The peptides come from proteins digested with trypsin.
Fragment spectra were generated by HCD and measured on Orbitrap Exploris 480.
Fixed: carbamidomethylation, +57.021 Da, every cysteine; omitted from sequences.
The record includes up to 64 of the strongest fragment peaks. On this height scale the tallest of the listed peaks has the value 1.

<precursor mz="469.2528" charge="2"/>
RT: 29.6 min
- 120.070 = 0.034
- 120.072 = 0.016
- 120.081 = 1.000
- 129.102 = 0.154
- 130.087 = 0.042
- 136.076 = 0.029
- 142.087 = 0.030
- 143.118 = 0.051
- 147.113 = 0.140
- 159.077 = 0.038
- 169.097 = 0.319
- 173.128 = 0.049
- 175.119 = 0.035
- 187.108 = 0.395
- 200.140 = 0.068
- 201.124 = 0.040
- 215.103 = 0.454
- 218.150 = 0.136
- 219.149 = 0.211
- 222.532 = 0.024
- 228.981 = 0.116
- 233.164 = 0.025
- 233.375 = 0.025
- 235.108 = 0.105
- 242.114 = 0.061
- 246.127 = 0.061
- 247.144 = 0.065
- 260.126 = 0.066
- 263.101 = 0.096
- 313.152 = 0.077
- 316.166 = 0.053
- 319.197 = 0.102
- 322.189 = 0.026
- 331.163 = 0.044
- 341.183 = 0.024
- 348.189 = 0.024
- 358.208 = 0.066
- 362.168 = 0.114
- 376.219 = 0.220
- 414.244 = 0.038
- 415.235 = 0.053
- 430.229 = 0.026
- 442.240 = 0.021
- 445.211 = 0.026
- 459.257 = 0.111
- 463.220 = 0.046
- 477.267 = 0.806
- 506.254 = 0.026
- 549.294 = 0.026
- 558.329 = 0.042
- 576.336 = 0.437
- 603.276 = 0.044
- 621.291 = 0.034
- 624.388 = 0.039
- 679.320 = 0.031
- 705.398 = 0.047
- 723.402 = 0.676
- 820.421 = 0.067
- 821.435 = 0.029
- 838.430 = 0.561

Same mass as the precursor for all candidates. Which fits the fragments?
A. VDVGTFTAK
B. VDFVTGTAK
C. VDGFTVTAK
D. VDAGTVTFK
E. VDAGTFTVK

Choice B, VDFVTGTAK. Tally of matched b and y ions: 6 for A, 10 for B, 6 for C, 4 for D and 4 for E.

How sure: secure, 99%
Annotated peaks: y1 = 147.113, y2 = 218.150, y3 = 319.197, y4 = 376.219, y5 = 477.267, y6 = 576.336, y7 = 723.402, y8 = 838.430, b2 = 215.103, b3 = 362.168, y1-H2O = 129.102, y1-NH3 = 130.087, y2-H2O = 200.140, y2-NH3 = 201.124, y4-H2O = 358.208, y5-H2O = 459.257, y6-H2O = 558.329, y7-H2O = 705.398, y8-H2O = 820.421, a2 = 187.108, internal TG = 159.077, internal FV-CO = 219.149, internal DF-CO = 235.108, internal TGT-H2O = 242.114, internal FV = 247.144, internal TGT = 260.126, internal DF = 263.101, internal TGTA = 331.163, internal FVT = 348.189, internal DFVT = 463.220, imm F = 120.081